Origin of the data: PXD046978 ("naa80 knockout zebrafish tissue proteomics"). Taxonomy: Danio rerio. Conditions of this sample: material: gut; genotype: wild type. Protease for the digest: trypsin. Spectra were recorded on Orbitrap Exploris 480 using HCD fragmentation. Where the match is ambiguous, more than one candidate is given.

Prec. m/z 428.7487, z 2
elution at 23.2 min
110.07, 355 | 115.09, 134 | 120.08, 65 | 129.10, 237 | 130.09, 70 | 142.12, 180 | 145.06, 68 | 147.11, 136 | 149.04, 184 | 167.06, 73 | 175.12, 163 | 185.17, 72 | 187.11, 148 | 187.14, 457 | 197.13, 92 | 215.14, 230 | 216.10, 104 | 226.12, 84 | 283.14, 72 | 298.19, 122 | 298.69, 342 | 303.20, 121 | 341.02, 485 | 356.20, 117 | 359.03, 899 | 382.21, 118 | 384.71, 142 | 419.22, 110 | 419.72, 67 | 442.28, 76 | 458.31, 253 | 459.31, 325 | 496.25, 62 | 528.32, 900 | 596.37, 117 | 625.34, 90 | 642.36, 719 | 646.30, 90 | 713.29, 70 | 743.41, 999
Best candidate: ITNPQGVK
Estimated confidence: 0.99
Elemental formula: C37H65N11O12 | Explained intensity: 47% | Bonds covered: 5 of 7 | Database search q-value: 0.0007 | From protein: phosphoenolpyruvate carboxykinase (GTP) (pck2, Q6P3H6) | Precursor neutral mass: 855.483 Da | Order taken from the database: P4-Q5, G6-V7
Fragment matches:
  147.11 y1
  303.20 y3
  528.32 y5
  642.36 y6
  743.41 y7
  215.14 b2
  129.10 y1-H2O
  130.09 y1-NH3
  197.13 b2-H2O
  187.14 a2
  216.10 TN internal
  226.12 PQ internal
  283.14 PQG internal
  382.21 PQGV internal